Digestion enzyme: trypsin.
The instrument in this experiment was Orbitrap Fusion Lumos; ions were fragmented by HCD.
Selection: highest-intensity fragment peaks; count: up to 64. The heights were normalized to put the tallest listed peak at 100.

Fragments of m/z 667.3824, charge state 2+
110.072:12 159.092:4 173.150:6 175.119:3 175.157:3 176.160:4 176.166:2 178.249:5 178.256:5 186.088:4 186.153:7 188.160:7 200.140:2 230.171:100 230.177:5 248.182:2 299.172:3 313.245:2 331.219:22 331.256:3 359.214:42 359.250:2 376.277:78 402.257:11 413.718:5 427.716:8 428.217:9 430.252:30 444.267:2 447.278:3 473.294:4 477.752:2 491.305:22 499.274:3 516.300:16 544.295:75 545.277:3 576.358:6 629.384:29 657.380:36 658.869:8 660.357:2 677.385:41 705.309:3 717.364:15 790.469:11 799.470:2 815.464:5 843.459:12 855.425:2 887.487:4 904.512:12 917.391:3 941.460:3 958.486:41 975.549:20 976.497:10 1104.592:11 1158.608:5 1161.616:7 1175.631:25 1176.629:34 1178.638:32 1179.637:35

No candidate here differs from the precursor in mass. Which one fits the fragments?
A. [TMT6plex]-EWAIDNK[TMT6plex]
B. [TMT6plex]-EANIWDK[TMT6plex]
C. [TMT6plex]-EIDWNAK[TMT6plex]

The answer is B.

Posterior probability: 0.99
Assigned peaks: Imm-W 159.09; internal AN 186.09; whole tag 230.17; internal ANI 299.17; a1 331.22; b1 359.21; y1-NH3 359.25; y1 376.28; a2 402.26; b2 430.25; y2-H2O 473.29; y2 491.31; a3 516.30; b3 544.30; a4 629.38; b4 657.38; precursor-NH3 2+ 658.87; y3-NH3 660.36; y3 677.39; y4 790.47; a5 815.46; b5 843.46; y5-NH3 887.49; y5 904.51; b6-NH3 941.46; b6 958.49; y6 975.55